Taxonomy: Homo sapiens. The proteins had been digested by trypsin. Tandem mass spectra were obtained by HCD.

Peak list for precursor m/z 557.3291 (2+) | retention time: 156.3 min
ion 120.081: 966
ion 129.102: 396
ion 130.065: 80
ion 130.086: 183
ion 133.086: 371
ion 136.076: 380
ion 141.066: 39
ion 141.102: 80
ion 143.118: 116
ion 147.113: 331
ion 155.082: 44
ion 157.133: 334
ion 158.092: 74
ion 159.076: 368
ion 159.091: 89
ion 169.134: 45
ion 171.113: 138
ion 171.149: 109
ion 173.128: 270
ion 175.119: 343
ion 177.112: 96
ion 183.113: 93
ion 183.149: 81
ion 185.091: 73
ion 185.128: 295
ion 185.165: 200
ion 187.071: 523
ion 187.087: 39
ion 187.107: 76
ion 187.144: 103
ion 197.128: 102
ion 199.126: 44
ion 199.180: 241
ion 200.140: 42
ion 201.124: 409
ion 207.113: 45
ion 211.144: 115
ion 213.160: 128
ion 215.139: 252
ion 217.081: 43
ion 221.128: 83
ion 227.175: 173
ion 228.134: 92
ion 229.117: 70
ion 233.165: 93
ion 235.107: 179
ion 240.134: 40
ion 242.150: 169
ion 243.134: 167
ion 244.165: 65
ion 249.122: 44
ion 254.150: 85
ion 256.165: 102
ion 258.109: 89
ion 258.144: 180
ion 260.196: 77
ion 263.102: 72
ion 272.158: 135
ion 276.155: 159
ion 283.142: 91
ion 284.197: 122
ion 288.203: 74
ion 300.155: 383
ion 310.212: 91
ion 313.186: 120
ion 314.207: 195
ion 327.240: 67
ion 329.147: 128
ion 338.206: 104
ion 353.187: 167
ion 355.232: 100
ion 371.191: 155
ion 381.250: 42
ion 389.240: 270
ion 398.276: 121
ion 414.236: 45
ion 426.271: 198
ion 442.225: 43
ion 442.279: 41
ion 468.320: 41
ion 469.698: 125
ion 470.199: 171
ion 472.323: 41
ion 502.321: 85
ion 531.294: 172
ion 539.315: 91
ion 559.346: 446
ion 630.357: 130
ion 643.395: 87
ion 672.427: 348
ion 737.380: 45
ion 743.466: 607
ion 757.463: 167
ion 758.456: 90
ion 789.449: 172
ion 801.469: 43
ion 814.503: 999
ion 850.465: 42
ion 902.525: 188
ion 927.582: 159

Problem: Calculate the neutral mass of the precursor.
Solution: 1112.644 Da; that is (m/z − 1.00728) times 2.

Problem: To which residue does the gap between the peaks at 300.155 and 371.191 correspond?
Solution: With a residue mass of 71.037, alanine (A) matches the gap of 71.036.

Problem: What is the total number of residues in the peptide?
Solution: Peptide length = 11 residues.

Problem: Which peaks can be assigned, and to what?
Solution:
147.11,y1+
276.16,y2+
389.24,y3+
502.32,y4+
559.35,y5+
672.43,y6+
743.47,y7+
814.50,y8+
927.58,y9+
187.07,b2+
300.16,b3+
371.19,b4+
442.23,b5+
129.10,y1-H2O+
130.09,y1-NH3+
258.14,y2-H2O+
159.08,a2+
272.16,a3+
414.24,a5+
242.15,int ALG
256.17,int AIA
284.20,int LGL
313.19,int AALG
355.23,int ALGL

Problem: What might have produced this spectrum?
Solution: {"DAIAALGLLQ(deam)K": "99%"}

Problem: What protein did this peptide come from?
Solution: CCR4-NOT transcription complex subunit 1 (CNOT1, A5YKK6), residues 1654 to 1664.

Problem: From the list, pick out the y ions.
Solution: y1, y2, y3, y4, y5, y6, y7, y8 and y9.

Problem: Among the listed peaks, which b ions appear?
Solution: b2, b3, b4 and b5.